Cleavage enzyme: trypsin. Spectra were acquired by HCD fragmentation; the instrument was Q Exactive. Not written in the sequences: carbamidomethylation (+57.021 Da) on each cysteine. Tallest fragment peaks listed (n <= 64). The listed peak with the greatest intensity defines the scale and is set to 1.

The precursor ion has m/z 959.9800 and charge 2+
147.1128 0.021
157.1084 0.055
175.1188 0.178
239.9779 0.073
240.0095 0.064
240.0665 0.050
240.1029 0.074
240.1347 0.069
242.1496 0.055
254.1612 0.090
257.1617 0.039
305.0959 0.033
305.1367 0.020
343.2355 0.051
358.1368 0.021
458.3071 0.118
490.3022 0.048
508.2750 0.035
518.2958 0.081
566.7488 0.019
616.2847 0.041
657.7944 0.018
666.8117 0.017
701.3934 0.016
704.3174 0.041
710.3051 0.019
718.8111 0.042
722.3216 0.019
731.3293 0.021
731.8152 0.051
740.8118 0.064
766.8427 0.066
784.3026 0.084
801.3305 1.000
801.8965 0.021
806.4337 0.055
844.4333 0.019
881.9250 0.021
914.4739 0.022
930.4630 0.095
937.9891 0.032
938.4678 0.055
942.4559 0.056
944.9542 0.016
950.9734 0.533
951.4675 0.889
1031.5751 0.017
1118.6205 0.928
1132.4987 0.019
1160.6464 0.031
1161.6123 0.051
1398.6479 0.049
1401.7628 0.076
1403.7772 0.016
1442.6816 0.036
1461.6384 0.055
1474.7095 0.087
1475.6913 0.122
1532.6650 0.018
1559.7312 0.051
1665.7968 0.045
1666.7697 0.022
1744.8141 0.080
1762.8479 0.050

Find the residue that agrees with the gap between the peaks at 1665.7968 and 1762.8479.
Gap of 97.0511 observed, consistent with residue mass 97.0528 for proline (P).

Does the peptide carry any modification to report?
None.

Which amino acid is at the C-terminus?
R, arginine.

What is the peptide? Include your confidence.
RPASNCDPYAVTEAIVR
Confidence: high
Lower-ranked matches: none found

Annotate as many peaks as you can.
801.33	b7
1118.62	y10
951.47	precursor-NH3 2+
950.97	precursor-H2O 2+
175.12	y1
458.31	y4
254.16	b2
784.30	b7-NH3
1744.81	b16
766.84	b14 2+
157.11	y1-H2O
1461.64	b13
1762.85	y16
1665.80	y15
616.28	b11 2+
257.16	y2-NH3
881.93	y16 2+
731.33	b13 2+
566.75	b10 2+
1132.50	b10
722.32	b13-H2O 2+
657.79	b12-H2O 2+
1532.67	b14
666.81	b12 2+

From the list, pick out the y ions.
y1, y4, y10, y15 and y16.

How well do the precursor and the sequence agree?
Against the calculated m/z of 959.9756, the error is +4.6 ppm.